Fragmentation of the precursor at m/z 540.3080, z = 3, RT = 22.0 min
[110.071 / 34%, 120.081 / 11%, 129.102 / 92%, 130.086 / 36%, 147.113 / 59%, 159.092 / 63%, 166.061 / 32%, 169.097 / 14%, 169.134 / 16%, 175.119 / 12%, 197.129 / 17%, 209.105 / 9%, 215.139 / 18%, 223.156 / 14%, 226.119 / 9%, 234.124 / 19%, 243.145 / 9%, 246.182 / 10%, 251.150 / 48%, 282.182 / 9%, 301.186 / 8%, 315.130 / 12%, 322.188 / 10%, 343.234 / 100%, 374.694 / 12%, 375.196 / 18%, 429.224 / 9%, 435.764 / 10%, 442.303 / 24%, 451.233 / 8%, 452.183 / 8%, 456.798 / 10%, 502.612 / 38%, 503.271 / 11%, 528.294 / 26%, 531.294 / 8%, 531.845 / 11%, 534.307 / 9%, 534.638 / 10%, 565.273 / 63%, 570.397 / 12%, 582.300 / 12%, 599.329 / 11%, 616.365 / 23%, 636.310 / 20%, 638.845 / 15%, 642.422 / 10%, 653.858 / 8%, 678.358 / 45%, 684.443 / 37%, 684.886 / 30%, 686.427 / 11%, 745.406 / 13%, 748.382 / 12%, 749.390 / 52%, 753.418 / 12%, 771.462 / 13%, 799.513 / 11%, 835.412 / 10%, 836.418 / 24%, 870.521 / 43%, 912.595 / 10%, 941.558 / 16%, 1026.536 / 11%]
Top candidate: IHAENLAWNKVPVK
Match confidence: very strong
Modifications: none | Formula: C75H119N21O19 | Mass error: +1.9 ppm | Intensity explained: 71% | Backbone bonds with an ion: 13 of 13 | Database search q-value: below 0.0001 | Protein: Uncharacterized protein (Amuc_1828, B2UN35) | Position in protein: 567-580 | Order not fixed by the main ion series: none
Fragment ions: 110.071 (imm H), 129.102 (y1-H2O), 130.086 (y1-NH3), 147.113 (y1), 159.092 (imm W), 169.134 (int(VP-CO)), 197.129 (int(VP)), 209.105 (int(HA)), 223.156 (a2), 226.119 (b4++), 243.145 (int(NK)), 246.182 (y2), 251.150 (b2), 315.130 (int(AEN)), 322.188 (b3), 343.234 (y3), 429.224 (int(WNK)), 435.764 (y7++), 442.303 (y4), 451.233 (b4), 502.612 (y13+++), 528.294 (int(WNKV)), 534.307 (precursor-H2O+++), 534.638 (precursor-NH3+++), 565.273 (b5), 570.397 (y5), 638.845 (b11++), 678.358 (b6), 684.443 (y6), 684.886 (y12++), 749.390 (b7), 753.418 (y13++), 870.521 (y7), 941.558 (y8)

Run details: The sample was sourced from Akkermansia muciniphila ATCC BAA-835. Experimental condition: strain: MucT (ATCC BAA-835); material: cells; medium: basal medium; treatment: vehicle control; time: 21 h. Digestion was done with trypsin. Acquisition: HCD on Orbitrap Exploris 480.